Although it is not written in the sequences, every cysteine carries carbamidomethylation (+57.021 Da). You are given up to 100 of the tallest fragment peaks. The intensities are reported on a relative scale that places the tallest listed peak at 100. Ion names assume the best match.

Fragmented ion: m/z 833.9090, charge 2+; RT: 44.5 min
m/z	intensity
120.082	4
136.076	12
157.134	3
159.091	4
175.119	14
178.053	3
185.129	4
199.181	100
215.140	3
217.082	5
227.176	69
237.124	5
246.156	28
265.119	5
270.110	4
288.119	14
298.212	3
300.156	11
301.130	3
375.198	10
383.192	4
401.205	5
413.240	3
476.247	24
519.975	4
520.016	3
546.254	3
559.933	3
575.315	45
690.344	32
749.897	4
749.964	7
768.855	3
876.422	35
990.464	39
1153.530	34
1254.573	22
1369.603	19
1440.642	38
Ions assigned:
a2	199.181
b2	227.176
y5	575.315
y8	990.464
y12	1440.642
y7	876.422
y9	1153.530
y6	690.344
y2	246.156
y4	476.247
y10	1254.573
y11	1369.603
y1	175.119
int. ADT	288.119
Y immonium	136.076
int. LAD	300.156
y3	375.198
int. DT	217.082
int. TY-28	237.124
int. TY	265.119
int. LADT	401.205
int. LA	185.129
int. ADT-18	270.110
W immonium	159.091
int. LA-28	157.134
int. NW	301.130
y13-17^2	768.855
b4	413.240
b3	298.212
Plausible peptides:
1) ILADTYNWDVTEAR [99%]
Formula: C74H111N19O25; Calculated monoisotopic mass: 1665.7999 Da; Intensity explained: 94%; Neutral mass: 1665.803 Da; Residues the ladder does not order: none

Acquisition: This sample is of Macrostomum lignano origin. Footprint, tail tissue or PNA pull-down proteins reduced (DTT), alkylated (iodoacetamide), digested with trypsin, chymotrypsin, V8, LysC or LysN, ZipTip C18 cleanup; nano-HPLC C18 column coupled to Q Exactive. Recorded for this sample: strain: DV1; material: tail tissue; extract: deglycosylated. Cleaved with trypsin. The spectra come from Q Exactive, and fragmentation was by HCD.